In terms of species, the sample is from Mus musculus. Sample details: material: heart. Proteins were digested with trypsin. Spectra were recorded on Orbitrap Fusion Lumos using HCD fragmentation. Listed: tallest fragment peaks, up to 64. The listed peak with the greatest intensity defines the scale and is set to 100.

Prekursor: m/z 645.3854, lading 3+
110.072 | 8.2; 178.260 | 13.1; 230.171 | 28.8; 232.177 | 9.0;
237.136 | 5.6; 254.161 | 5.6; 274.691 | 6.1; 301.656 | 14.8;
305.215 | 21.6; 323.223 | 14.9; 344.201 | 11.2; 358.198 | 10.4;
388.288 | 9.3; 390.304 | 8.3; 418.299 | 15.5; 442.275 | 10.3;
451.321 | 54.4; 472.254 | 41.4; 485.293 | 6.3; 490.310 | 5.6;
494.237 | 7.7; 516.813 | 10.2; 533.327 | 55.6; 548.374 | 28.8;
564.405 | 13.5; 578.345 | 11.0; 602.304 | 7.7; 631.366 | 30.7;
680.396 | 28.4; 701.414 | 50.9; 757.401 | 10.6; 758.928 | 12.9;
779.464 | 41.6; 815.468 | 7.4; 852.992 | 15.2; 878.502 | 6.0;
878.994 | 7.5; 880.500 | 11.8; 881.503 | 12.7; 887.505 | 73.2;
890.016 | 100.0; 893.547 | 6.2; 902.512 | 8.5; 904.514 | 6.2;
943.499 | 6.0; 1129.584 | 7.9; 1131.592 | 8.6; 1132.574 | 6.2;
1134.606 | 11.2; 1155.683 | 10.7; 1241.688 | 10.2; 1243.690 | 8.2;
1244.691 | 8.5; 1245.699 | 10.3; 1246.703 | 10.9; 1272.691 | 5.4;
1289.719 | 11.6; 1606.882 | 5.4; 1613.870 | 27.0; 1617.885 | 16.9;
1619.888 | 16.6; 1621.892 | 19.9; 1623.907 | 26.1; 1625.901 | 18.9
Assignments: y(1) +K[TMTpro] at 451.321 | y(2) +P at 548.374 | y(2)^2 at 274.691 | y(7) at 1155.683 | y(7)^2 at 578.345 | y(9)^2 +FV at 701.414 | y(10)^2 +D at 758.928 | b(1) +[TMTpro]-I at 418.299 | b(2) +D at 533.327 | b(3) +F at 680.396 | b(4) +V at 779.464 | b(6)^2 +PR at 516.813 | b(8) +QE at 1289.719 | b(8)-17 at 1272.691 | a(1) at 390.304 | internal FVP at 344.201 | tag ion at 305.215
Putative peptide: [TMTpro]-IDFVPRQEPPK[TMTpro]
Match confidence: very high
Chemical formula: C77[13C]14H146N18[15N]4O23
Mass error: +3.2 ppm
Cleavages seen: 8 of 10
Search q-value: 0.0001
Protein match: Myosin-binding protein C, cardiac-type (Mybpc3, O70468)
Residues: 632-642
Precursor neutral mass: 1933.134 Da